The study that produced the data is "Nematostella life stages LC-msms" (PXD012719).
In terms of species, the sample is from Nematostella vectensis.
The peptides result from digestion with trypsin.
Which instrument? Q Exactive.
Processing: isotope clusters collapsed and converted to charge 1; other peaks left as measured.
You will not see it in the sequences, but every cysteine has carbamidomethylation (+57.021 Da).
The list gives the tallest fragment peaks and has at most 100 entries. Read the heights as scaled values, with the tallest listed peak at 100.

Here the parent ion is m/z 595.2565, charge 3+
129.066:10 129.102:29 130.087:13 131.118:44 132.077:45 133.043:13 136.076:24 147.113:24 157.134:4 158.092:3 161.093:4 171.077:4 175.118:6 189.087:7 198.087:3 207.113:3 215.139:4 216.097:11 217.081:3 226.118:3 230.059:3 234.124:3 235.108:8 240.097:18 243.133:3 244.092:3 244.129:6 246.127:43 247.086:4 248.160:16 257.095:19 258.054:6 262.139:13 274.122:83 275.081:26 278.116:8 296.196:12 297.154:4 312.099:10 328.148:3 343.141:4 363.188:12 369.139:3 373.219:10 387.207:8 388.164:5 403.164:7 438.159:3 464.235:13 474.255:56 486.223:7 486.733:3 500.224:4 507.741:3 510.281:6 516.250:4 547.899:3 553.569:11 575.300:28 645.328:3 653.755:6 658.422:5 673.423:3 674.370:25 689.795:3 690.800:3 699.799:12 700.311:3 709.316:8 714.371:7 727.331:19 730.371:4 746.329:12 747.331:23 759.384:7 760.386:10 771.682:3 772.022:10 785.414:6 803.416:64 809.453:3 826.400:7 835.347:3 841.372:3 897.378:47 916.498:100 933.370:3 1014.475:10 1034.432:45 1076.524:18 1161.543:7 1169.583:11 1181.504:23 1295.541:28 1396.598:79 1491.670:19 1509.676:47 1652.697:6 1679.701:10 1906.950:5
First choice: NCLTNFHGMNMTTDK
Est. probability: 99%
Error: -0.6 ppm
Matched intensity: 34%
Source protein: Small ribosomal subunit protein eS1 (v1g242621, A7S3J7)
Location: 94-108
Organism: Nematostella vectensis
Stretches of unproven order: G8-M9, N10-M11
Fragment assignments:
129.102: y1-18
130.087: y1-17
133.043: imm. C(cam)
147.113: y1
244.129: y2-18
247.086: a2
258.054: b2-17
262.139: y2
275.081: b2
363.188: y3
388.164: b3
464.235: y4
500.224: TNFH internal
689.795: y12-18^2
709.316: y6
746.329: y13-18^2
835.347: y14^2
897.378: y8
1034.432: y9
1181.504: y10
1295.541: y11
1396.598: y12
1491.670: y13-18
1509.676: y13
1652.697: y14-17